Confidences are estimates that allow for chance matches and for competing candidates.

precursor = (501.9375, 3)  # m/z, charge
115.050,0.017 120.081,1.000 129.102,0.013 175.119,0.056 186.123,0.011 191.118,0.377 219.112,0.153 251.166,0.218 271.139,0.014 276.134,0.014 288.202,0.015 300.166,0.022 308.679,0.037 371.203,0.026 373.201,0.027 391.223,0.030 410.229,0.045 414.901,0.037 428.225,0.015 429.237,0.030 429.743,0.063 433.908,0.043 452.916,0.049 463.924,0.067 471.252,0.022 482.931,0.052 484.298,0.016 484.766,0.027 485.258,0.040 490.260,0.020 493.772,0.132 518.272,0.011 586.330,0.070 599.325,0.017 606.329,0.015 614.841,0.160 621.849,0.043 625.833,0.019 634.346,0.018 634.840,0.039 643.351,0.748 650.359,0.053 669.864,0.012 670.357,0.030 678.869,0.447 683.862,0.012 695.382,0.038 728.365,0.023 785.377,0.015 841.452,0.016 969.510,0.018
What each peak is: 175.119 y1 | 373.201 y6^2 | 429.743 y7^2 | 614.841 y10^2 | 410.229 y10^3 | 276.134 b2 | 518.272 b4 | 493.772 b8^2 | 728.365 y6-NH3 | 841.452 y7-NH3 | 606.329 y10-NH3^2 | 371.203 b6-H2O^2 | 428.225 b7-H2O^2 | 969.510 b8-NH3 | 484.766 b8-H2O^2 | 485.258 b8-NH3^2
Top candidate: KM(ox)ELQINIQNTR
Conf.: unlikely, 35%
Competing matches: -
Neutral mass: 1502.791 Da

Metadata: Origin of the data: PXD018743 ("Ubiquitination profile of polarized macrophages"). Sample organism: Mus musculus. Urea lysis, DTT reduction, iodoacetamide alkylation, trypsin digestion, C18 desalting, K-ε-GG antibody enrichment (PTMScan); nanoLC on 30 cm C18 column, Q Exactive Plus data-dependent top 10, positive mode. Sample conditions: material: macrophages; treatment: lipopolysaccharide; extract: K-ε-GG ubiquitin remnant peptide enrichment. The enzyme used for digestion was trypsin. Spectra were acquired by HCD fragmentation.